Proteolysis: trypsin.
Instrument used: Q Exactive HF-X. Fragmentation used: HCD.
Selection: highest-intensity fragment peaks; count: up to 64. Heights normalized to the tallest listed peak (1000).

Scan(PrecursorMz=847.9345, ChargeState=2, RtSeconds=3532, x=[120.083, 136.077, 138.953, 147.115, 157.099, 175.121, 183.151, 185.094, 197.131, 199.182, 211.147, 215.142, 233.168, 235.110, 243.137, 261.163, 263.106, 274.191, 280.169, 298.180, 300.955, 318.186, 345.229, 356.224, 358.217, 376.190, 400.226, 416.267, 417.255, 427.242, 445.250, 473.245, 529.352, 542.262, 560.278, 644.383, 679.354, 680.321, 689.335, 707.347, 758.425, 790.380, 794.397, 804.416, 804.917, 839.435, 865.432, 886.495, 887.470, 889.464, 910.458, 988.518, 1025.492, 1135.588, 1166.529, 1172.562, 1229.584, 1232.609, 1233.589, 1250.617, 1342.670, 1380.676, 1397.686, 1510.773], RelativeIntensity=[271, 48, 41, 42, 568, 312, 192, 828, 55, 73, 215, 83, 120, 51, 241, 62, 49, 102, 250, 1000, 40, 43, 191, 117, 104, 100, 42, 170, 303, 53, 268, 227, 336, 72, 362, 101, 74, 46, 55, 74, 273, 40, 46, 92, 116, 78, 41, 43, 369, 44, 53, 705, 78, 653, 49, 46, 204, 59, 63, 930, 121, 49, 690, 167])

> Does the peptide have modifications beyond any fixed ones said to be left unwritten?
No modifications to list.

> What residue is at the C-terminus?
That is arginine (R).

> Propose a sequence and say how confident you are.
SPLFDFTENDLAAVR - 99%

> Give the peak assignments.
120.083 -> Imm-F | 157.099 -> a2 | 175.121 -> y1 | 183.151 -> PL-CO internal | 185.094 -> b2 | 211.147 -> PL internal | 233.168 -> LF-CO internal | 235.110 -> FD-CO internal | 261.163 -> LF internal | 263.106 -> FD internal | 274.191 -> y2 | 280.169 -> b3-H2O | 298.180 -> b3 | 345.229 -> y3 | 358.217 -> PLF internal | 376.190 -> LFD internal | 416.267 -> y4 | 417.255 -> a4 | 427.242 -> b4-H2O | 445.250 -> b4 | 473.245 -> PLFD internal | 529.352 -> y5 | 542.262 -> b5-H2O | 560.278 -> b5 | 644.383 -> y6 | 679.354 -> a6 | 689.335 -> b6-H2O | 707.347 -> b6 | 758.425 -> y7 | 790.380 -> b7-H2O | 804.416 -> y14^2 | 804.917 -> y14^2 isotope | 887.470 -> y8 | 988.518 -> y9 | 1135.588 -> y10 | 1232.609 -> y11-H2O | 1233.589 -> y11-NH3 | 1250.617 -> y11 | 1397.686 -> y12 | 1510.773 -> y13

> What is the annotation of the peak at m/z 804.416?
The identity of the m/z 804.416 peak is y14^2: the last 14 residues (PLFDFTENDLAAVR), charge 2+.

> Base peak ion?
mz=298.180; ion=b3; description=the first 3 residues (SPL), charge 1+